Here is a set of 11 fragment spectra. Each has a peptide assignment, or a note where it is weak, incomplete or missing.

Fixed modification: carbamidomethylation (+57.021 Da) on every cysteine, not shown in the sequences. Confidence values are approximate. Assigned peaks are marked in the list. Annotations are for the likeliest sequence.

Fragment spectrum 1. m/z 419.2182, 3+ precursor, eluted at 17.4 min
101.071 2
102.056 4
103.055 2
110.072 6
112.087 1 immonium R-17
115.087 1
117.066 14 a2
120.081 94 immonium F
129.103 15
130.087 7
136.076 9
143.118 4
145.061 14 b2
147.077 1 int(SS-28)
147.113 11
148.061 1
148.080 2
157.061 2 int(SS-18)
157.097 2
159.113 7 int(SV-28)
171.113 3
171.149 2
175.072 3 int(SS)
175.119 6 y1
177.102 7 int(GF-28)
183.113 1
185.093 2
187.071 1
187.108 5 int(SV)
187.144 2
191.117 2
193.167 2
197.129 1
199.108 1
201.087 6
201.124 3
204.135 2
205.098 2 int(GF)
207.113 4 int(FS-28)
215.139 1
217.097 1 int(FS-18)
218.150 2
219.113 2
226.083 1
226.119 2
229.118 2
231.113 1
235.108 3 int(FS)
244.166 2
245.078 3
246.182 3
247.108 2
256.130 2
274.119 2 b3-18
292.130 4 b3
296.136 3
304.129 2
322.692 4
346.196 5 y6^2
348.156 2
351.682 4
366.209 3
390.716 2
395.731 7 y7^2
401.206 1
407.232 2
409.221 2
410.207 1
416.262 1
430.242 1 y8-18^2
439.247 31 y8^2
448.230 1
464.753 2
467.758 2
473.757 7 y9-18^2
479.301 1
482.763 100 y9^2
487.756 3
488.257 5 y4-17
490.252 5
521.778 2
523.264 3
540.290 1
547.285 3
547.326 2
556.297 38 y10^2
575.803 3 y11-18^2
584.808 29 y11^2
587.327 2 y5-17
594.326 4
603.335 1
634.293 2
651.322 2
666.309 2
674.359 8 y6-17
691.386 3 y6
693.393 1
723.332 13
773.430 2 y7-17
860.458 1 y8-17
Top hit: SGFSSVSVSRSR
Estimated confidence: very strong
Other candidates: n/a

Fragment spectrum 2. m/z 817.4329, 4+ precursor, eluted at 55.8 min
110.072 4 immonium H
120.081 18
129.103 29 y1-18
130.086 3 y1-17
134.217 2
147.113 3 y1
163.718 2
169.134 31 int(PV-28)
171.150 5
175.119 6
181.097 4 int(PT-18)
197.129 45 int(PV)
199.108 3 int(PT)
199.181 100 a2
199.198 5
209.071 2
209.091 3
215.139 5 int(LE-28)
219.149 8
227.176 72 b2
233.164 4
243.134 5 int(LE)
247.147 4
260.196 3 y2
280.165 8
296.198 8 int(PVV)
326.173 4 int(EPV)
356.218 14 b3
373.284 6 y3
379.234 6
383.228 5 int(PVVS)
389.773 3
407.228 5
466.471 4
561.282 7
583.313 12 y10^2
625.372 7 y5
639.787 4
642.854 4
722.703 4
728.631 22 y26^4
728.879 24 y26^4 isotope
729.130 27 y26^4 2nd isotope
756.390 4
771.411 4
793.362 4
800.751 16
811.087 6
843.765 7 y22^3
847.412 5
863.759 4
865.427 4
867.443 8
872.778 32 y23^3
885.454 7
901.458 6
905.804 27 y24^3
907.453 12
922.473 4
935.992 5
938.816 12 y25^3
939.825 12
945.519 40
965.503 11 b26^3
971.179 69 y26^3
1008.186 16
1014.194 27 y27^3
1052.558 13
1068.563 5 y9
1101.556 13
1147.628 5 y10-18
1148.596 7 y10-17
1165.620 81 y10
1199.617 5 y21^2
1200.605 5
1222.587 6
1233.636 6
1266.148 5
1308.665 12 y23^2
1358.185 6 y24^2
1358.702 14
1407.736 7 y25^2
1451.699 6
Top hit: LLEPVVSMSDMLRSLSNTKPTVNEHDLLK
Estimated confidence: strong
Other candidates: n/a

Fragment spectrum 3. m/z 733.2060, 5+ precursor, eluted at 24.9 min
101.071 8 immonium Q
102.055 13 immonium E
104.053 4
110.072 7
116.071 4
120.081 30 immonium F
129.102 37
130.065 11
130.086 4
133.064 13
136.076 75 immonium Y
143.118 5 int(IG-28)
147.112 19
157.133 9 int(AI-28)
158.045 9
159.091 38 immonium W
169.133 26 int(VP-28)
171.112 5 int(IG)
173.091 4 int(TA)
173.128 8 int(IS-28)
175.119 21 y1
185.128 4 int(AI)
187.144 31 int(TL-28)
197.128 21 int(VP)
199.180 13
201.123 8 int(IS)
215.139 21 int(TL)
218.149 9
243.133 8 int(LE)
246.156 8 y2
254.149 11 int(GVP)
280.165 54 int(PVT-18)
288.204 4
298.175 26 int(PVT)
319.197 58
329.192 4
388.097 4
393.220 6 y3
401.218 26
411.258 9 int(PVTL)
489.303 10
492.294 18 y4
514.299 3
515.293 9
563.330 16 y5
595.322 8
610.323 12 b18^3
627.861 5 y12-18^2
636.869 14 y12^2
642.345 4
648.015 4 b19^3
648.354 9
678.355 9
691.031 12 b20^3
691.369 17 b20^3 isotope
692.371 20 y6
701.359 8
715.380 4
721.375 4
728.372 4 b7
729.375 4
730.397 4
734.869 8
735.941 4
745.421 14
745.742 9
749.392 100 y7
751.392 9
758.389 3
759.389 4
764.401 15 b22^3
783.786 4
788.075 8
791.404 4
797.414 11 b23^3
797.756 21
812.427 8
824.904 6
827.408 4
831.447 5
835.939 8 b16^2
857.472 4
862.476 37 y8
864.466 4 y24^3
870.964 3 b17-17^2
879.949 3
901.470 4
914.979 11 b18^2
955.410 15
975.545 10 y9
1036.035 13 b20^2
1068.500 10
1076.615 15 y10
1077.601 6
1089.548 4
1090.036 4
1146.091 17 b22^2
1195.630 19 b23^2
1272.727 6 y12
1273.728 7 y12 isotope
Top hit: IRDSAGQKGTGKWTAISALEYGVPVTLIGEAVFAR
Estimated confidence: strong
Other candidates: n/a

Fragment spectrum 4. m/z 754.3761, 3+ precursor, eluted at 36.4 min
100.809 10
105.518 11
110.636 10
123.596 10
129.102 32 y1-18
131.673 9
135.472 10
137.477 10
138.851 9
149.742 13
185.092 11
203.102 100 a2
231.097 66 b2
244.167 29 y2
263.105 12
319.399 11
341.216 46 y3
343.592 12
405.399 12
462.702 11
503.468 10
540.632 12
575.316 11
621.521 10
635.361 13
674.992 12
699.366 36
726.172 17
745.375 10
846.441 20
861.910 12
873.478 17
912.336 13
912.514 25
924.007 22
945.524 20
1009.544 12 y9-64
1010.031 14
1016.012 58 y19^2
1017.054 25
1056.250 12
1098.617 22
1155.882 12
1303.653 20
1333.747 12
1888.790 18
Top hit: TEGGATLTVKDDQVFPM(+15.99)NPPK
Estimated confidence: very weak
Other candidates: TEAGATVTVKDDQVFPM(+15.99)NPPK, very weak
The evidence is split between these peptides.

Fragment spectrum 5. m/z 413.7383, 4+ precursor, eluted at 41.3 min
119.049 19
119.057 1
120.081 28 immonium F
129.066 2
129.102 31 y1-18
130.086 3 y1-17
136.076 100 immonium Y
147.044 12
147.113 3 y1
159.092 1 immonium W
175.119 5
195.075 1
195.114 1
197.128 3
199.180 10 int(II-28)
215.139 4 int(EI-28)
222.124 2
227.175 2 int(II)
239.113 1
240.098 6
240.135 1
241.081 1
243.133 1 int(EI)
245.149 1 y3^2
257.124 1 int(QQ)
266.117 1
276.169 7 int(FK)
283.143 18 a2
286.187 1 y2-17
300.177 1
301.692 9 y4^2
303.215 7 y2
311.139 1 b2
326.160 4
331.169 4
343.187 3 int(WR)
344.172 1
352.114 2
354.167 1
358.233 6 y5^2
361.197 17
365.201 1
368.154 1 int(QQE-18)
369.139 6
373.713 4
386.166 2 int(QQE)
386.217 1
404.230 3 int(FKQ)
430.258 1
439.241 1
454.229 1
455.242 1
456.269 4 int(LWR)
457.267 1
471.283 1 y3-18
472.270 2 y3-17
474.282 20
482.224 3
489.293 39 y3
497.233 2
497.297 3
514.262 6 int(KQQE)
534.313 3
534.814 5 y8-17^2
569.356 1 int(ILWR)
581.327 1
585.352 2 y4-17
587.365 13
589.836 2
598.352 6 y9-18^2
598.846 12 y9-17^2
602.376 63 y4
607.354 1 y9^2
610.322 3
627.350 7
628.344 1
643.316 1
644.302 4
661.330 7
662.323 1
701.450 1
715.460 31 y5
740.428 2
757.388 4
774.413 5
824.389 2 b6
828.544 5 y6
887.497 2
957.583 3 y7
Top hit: YFKQQEIILWRK
Estimated confidence: very strong
Other candidates: n/a

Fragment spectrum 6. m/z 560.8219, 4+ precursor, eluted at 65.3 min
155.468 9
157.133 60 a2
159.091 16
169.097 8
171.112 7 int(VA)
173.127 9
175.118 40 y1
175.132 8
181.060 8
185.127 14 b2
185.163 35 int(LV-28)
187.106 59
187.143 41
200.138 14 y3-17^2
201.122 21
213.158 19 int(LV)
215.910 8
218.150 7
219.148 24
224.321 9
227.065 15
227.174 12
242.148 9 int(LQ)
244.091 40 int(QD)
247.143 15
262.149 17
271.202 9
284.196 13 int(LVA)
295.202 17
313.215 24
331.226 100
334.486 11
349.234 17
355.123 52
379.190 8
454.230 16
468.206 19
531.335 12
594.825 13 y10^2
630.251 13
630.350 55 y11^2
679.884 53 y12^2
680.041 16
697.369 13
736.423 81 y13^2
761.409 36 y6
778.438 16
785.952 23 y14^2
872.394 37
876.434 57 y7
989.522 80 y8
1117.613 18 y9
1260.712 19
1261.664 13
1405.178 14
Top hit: ALQDQLVLVAAKLDTEDKLR selected as M+1
Estimated confidence: strong
Other candidates: n/a

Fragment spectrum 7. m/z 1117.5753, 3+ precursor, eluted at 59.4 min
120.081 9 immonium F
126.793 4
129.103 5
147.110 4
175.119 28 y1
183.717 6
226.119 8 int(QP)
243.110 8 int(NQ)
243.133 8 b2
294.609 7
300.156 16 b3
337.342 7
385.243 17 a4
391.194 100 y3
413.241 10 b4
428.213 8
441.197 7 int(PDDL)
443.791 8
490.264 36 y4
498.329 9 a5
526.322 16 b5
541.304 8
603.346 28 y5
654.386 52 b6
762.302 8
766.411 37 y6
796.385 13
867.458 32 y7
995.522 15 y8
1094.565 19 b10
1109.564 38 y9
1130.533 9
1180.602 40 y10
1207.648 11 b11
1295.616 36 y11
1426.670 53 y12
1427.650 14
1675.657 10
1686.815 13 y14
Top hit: LEGLIQPDDLINQLTFIMDANQTYLVSER selected as M+1
Estimated confidence: strong
Other candidates: n/a

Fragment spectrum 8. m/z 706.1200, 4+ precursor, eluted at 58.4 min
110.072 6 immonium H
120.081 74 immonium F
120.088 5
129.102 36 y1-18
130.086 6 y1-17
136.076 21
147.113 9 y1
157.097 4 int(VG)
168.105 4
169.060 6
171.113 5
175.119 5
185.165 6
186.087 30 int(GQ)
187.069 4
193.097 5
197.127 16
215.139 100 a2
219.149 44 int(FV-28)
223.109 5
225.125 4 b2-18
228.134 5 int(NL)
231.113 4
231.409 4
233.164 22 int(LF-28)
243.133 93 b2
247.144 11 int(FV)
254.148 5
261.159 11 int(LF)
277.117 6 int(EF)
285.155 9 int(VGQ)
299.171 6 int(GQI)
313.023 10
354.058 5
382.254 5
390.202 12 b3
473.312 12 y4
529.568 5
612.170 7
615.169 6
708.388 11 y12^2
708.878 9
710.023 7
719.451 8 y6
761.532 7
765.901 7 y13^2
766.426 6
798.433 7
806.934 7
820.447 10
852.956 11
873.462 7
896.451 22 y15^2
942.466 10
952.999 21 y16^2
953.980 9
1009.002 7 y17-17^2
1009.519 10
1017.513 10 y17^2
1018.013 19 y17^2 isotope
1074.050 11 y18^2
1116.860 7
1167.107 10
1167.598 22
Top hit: IEFVGQIELFNDKSNTHEFVNLVK selected as M+1
Estimated confidence: strong
Other candidates: n/a

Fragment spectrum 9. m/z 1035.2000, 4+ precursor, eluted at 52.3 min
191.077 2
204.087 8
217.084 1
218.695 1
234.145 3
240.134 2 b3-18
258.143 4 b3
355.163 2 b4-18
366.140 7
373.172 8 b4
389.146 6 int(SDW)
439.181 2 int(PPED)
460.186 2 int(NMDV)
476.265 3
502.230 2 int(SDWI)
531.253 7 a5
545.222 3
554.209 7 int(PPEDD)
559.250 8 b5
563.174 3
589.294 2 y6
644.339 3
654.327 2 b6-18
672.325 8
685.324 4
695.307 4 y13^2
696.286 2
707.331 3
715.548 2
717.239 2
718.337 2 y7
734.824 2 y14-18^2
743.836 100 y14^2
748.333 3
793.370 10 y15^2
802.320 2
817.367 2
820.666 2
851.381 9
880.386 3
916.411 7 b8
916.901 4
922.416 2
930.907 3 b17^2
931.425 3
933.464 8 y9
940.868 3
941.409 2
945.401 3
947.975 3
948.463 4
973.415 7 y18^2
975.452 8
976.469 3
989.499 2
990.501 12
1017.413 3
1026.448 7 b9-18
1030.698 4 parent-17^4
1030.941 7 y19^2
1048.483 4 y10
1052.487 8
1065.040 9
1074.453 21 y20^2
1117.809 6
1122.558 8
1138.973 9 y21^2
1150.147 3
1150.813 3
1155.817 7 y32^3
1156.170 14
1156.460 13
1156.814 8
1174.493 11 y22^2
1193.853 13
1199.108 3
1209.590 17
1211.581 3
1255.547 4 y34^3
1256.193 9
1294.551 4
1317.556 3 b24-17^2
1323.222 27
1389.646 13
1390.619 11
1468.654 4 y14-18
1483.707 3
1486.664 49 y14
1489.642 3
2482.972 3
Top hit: AVSDWIDEQEKGSSEQAESDNMDVPPEDDSKEGAGEQK selected as M+1
Estimated confidence: strong
Other candidates: n/a

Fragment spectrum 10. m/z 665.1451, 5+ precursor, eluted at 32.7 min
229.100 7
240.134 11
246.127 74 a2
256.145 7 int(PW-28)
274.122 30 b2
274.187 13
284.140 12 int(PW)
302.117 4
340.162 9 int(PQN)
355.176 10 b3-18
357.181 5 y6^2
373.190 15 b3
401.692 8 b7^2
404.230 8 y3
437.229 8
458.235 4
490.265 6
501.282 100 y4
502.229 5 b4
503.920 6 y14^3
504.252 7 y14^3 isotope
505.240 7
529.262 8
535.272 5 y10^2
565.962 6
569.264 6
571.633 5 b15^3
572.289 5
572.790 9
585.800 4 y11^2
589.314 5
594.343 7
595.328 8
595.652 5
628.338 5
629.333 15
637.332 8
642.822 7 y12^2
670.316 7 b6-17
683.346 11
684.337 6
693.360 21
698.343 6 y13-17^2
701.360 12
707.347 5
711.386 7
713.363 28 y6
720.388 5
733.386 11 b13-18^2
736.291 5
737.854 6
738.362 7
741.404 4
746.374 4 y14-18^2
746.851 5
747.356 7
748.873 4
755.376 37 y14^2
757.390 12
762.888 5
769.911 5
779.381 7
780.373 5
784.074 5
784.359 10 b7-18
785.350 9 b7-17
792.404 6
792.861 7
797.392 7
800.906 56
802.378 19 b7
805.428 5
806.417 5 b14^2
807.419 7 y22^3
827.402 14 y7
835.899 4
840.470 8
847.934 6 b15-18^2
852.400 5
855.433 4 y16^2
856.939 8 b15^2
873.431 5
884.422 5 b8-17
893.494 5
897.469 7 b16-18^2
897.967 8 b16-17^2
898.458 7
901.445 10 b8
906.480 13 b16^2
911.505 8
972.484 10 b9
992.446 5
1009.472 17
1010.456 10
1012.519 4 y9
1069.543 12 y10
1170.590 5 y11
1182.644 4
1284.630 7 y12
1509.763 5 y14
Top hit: CLVEKGDVAFVKHQTVPQNTGGKNPDPWAK selected as M+1
Estimated confidence: strong
Other candidates: n/a

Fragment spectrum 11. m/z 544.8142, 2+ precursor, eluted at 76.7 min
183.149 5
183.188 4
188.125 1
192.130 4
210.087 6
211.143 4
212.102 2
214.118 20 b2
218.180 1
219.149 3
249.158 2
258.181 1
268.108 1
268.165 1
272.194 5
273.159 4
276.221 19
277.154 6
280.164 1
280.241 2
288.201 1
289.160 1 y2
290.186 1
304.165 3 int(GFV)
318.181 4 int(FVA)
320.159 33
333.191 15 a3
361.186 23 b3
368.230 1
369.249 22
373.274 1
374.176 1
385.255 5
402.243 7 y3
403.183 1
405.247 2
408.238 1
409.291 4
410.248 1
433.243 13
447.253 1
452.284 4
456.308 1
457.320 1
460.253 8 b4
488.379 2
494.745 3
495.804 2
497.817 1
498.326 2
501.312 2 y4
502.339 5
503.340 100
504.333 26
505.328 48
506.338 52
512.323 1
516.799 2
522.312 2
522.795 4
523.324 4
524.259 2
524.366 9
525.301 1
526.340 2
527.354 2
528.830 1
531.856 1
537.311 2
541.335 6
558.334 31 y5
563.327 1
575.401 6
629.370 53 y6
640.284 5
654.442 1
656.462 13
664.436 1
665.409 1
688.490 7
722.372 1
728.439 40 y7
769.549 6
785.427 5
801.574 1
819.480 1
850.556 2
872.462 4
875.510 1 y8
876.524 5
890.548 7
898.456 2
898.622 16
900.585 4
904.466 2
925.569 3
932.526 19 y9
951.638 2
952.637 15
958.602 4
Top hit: (+43.01)-LGFVAGVINR
Estimated confidence: very strong
Other candidates: n/a

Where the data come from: The specimen is from Homo sapiens. Peptides were generated by digestion with trypsin. Precursors were fragmented using HCD.